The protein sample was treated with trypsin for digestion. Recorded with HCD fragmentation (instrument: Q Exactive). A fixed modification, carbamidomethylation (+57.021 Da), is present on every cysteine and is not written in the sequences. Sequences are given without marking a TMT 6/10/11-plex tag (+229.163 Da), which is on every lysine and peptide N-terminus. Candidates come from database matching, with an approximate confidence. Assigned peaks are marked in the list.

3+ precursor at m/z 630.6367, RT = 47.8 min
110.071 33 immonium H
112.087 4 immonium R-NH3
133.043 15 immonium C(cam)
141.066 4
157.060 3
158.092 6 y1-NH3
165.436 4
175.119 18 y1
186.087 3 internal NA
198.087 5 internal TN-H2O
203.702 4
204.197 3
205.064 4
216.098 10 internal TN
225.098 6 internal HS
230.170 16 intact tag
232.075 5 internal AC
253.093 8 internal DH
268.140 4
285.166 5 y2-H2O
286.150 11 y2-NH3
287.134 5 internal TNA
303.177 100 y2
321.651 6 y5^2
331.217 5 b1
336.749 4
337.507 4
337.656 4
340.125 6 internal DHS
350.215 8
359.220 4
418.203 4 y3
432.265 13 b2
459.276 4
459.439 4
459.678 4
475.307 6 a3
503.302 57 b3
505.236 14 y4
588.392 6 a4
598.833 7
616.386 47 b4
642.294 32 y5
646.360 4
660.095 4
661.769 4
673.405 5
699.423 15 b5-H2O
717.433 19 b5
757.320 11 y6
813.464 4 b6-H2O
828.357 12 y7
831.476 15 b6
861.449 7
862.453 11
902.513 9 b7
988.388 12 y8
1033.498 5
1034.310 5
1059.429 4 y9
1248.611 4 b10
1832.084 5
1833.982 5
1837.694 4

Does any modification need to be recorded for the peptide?
Modifications to report: none.

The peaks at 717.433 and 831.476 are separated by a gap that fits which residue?
The gap equals 114.043 and corresponds to asparagine (N), which has a residue mass of 114.043.

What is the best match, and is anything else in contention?
TTALTNACADHSDQR (0.99)